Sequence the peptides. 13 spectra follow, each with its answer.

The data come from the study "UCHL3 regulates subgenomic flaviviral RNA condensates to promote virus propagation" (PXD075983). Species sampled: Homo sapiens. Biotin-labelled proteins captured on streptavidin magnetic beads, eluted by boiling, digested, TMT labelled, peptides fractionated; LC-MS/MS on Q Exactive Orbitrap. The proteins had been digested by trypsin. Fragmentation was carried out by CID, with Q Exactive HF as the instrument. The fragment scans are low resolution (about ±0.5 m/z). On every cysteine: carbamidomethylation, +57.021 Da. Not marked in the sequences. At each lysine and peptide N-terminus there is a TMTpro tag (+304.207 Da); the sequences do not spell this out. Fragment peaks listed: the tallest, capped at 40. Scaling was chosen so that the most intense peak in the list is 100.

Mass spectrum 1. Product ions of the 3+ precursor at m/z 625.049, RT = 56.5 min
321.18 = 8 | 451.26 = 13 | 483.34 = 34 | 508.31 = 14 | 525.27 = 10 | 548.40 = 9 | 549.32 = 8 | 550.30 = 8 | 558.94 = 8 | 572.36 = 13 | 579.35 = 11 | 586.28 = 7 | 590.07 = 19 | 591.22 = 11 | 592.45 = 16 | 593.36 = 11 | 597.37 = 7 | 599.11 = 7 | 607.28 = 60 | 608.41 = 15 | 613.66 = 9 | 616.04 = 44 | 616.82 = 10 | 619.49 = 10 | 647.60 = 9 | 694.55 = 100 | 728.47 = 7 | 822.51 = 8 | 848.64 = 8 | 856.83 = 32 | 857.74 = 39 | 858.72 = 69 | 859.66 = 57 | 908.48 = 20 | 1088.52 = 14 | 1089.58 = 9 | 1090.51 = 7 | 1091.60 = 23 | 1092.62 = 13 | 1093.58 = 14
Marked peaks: 451.26 y1, 508.31 y2, 579.35 y3, 908.48 y6, 728.47 y8²⁺, 483.34 b3²⁺, 822.51 a2
Candidate: IKDSQNAGK (prob. 90%)

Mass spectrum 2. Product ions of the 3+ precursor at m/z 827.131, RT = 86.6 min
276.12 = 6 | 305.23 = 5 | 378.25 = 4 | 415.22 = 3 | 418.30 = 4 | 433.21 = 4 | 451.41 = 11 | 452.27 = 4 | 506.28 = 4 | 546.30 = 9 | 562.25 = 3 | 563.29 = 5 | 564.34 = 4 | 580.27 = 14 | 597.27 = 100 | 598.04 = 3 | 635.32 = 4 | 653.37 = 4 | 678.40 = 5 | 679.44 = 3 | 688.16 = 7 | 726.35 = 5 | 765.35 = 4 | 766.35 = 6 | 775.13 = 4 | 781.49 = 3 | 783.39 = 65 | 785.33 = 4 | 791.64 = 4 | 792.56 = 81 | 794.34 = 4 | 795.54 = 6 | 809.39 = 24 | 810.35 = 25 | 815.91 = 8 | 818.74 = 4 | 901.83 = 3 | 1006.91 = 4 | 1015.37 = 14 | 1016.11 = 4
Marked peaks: 451.41 y1, 678.40 y3, 781.49 y11²⁺, 418.30 b1, 546.30 b2, 1015.37 b16²⁺, 726.35 b4-H2O, 452.27 y1 M+1
Candidate: LQPTSSQTNLANNQNLK (prob. 90%)

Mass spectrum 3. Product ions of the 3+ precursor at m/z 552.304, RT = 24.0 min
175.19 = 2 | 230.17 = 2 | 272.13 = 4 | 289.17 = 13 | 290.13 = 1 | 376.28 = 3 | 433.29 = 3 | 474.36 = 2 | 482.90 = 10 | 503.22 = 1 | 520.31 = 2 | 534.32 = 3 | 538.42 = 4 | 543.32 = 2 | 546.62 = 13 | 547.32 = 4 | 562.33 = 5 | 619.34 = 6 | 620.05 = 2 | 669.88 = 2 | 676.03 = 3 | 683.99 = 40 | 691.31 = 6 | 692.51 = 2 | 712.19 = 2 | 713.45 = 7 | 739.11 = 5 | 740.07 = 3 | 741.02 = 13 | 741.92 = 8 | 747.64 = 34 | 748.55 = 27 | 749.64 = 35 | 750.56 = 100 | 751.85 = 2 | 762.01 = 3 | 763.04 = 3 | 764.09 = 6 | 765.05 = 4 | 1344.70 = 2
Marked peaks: 175.19 y1, 289.17 y2, 482.90 y5²⁺, 547.32 y6²⁺, 433.29 b1, 562.33 b2, 691.31 b3, 619.34 b5²⁺, 683.99 b6²⁺, 741.02 b7²⁺, 272.13 y2-NH3, 538.42 y6-H2O²⁺, 534.32 a2, 546.62 precursor-H2O³⁺, 692.51 b3 M+1
Candidate: QEENKENR (prob. 99%)

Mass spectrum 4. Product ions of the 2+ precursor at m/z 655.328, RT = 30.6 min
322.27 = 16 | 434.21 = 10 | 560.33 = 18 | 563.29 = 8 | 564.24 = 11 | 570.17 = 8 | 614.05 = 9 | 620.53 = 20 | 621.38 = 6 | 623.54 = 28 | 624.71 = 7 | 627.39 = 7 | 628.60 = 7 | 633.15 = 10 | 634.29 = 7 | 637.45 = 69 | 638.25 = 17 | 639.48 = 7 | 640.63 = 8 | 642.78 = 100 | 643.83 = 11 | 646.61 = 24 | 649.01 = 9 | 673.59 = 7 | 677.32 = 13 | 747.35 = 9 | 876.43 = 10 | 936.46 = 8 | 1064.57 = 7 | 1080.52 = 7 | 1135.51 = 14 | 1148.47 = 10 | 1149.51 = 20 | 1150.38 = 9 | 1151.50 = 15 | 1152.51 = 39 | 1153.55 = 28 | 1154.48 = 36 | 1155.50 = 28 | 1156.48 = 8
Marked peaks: 633.15 y5, 747.35 y6, 876.43 y7, 434.21 b1, 563.29 b2, 677.32 b3, 936.46 b5, 1064.57 b6, 1135.51 b7, 646.61 precursor-H2O²⁺
Candidate: EENMQQAR (prob. 90%)

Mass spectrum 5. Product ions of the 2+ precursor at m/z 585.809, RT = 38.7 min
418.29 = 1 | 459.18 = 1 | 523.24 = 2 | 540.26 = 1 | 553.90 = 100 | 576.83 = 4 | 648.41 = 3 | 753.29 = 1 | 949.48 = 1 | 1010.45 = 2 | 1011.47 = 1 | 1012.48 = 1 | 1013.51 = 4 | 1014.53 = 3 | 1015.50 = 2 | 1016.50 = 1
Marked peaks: 523.24 y5, 418.29 b1, 648.41 b3, 576.83 precursor-H2O²⁺
Candidate: LTEGM[Oxidation]SGR (prob. 90%)

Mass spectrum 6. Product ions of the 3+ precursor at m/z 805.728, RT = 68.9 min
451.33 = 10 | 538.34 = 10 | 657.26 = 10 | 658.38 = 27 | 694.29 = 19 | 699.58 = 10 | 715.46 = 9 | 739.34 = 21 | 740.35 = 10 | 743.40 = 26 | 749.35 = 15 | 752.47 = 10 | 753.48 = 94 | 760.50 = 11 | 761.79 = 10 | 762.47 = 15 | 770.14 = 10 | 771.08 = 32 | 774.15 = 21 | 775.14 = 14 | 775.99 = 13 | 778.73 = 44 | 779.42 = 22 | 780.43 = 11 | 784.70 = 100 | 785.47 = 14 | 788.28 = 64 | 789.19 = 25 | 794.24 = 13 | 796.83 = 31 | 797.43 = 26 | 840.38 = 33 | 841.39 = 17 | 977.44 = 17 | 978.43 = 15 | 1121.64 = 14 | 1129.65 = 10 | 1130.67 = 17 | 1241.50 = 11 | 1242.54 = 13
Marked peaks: 739.34 y6, 840.38 y7, 977.44 y8, 1241.50 y10, 699.58 y12²⁺, 694.29 b3, 788.28 b11²⁺, 538.34 a2 or b7²⁺, 779.42 b11-H2O²⁺ or a4, 740.35 y6 M+1, 841.39 y7 M+1
Candidate: NM[Oxidation]QLPNGVTYHTGTYQDR (prob. 90%)

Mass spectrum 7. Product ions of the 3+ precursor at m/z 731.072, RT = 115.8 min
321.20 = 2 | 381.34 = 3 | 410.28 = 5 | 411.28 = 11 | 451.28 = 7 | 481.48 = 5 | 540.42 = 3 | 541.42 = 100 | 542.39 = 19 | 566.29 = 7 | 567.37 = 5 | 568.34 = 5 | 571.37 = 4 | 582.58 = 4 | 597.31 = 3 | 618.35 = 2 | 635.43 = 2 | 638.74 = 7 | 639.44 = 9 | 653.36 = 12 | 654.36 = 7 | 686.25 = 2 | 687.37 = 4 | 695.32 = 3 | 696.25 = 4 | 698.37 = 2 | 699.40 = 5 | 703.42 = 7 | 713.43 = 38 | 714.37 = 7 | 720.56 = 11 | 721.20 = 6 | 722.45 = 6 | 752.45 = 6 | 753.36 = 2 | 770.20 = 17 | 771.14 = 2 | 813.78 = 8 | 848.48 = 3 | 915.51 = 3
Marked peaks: 451.28 y1, 566.29 y2, 653.36 y3, 752.45 y4, 915.51 y5, 848.48 b5, 720.56 b10²⁺, 770.20 b11²⁺, 813.78 b12²⁺, 635.43 y3-H2O, 654.36 y3 M+1, 753.36 y4 M+1
Candidate: AETLELSDLYVSDK (prob. 90%)

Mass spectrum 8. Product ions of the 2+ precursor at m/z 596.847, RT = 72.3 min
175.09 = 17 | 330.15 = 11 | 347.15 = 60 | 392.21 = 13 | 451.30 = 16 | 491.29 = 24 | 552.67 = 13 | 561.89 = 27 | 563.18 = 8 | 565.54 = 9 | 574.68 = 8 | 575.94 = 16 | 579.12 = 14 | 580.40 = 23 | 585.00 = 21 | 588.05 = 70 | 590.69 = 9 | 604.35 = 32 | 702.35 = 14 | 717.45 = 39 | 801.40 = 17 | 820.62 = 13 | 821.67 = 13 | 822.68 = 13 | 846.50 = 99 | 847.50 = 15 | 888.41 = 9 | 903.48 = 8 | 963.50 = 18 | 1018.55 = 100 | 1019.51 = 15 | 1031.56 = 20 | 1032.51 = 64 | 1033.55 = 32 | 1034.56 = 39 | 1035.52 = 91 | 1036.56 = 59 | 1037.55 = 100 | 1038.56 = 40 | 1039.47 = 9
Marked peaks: 175.09 y1, 347.15 y3, 702.35 y6, 801.40 y7, 392.21 b1, 491.29 b2, 604.35 b3, 717.45 b4, 846.50 b5, 903.48 b6, 1018.55 b7, 330.15 y3-NH3, 588.05 precursor-H2O²⁺, 847.50 b5 M+1, 1019.51 b7 M+1
Candidate: SVILEGDR (prob. 99%)

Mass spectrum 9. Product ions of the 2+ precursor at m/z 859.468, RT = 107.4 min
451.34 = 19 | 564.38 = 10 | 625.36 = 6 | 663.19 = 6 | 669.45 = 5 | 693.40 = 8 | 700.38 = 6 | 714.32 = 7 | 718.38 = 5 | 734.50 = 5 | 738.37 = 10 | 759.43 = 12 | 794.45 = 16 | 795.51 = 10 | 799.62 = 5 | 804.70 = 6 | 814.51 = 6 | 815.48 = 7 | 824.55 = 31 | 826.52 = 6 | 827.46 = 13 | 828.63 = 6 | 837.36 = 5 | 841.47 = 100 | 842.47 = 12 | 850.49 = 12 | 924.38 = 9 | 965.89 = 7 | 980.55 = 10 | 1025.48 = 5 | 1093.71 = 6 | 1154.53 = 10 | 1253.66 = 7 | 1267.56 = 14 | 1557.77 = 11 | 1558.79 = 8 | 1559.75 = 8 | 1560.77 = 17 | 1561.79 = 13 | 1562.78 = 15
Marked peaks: 451.34 y1, 564.38 y2, 693.40 y3, 794.45 y4, 980.55 y5, 1093.71 y6, 1253.66 y7, 625.36 b2, 738.37 b3, 924.38 b4, 1025.48 b5, 1154.53 b6, 1267.56 b7, 850.49 precursor-H2O²⁺, 795.51 y4 M+1
Candidate: CCLWTELK (prob. 99%)

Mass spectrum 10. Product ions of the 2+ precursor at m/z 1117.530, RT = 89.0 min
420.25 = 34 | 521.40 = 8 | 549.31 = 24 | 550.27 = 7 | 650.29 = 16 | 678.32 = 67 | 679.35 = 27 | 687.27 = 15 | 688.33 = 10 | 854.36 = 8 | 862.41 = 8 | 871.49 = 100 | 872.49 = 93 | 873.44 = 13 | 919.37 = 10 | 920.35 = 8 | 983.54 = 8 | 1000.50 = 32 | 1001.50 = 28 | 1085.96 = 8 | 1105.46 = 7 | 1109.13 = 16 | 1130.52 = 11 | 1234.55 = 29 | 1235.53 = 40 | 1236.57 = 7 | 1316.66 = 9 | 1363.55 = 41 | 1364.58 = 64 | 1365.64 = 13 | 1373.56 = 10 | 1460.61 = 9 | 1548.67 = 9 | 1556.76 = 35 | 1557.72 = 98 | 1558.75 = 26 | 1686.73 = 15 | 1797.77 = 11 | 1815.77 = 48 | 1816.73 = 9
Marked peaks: 871.49 y8, 1000.50 y9, 1556.76 y14, 420.25 b1, 549.31 b2, 678.32 b3, 862.41 b5, 919.37 b6, 1105.46 b7, 1234.55 b8, 1363.55 b9, 1460.61 b10, 854.36 y8-NH3, 983.54 y9-NH3, 1797.77 y16-NH3, 521.40 a2, 650.29 a3, 687.27 y6 or y12²⁺, 550.27 b2 M+1, 679.35 b3 M+1
Candidate: DEEPSGWEEPSPQSISR (prob. 99%)

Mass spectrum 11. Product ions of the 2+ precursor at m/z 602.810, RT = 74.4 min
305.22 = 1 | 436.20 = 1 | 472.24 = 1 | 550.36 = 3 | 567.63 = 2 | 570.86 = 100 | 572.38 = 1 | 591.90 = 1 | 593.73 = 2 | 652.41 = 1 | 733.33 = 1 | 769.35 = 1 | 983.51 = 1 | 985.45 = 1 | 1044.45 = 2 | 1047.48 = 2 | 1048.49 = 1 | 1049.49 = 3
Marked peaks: 550.36 b3
Candidate: MGGM[Oxidation]VSFR (prob. 90%)

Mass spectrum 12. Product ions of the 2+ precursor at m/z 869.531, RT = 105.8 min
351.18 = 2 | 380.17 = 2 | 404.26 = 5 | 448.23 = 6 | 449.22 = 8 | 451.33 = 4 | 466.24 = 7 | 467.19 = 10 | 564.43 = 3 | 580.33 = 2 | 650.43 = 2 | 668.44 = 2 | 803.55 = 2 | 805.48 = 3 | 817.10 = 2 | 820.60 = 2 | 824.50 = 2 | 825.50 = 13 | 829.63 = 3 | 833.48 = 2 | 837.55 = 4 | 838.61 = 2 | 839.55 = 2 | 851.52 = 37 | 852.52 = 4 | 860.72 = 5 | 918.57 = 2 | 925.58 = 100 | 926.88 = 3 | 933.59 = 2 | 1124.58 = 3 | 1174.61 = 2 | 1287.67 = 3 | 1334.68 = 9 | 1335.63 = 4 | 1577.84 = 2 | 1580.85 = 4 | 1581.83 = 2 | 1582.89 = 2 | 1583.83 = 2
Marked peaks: 451.33 y1, 564.43 y2, 820.60 y4, 933.59 y5, 467.19 y5²⁺, 805.48 b4, 918.57 b5, 1287.67 b8, 803.55 y4-NH3, 860.72 precursor-H2O²⁺
Candidate: QLCVLQQLK (prob. 90%)

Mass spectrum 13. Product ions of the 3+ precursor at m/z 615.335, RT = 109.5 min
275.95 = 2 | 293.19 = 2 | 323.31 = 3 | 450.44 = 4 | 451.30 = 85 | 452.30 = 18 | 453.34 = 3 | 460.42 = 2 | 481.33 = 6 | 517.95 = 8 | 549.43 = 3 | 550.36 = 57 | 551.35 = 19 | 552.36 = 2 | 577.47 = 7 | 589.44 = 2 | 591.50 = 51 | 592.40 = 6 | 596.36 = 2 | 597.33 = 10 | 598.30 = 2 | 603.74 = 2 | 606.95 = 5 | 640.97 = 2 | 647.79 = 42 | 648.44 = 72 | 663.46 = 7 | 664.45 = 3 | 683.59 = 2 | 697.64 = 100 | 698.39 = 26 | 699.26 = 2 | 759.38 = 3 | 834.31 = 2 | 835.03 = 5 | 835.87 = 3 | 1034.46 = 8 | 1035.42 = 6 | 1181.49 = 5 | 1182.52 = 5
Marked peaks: 451.30 y1, 550.36 y2, 663.46 y3, 596.36 b2, 759.38 b3, 460.42 b4²⁺, 1034.46 b5, 517.95 b5²⁺, 1181.49 b6, 591.50 b6²⁺, 647.79 b7²⁺, 697.64 b8²⁺, 452.30 y1 M+1, 551.35 y2 M+1, 664.45 y3 M+1, 1035.42 b5 M+1
Candidate: YQYCDFLVK (prob. 99%)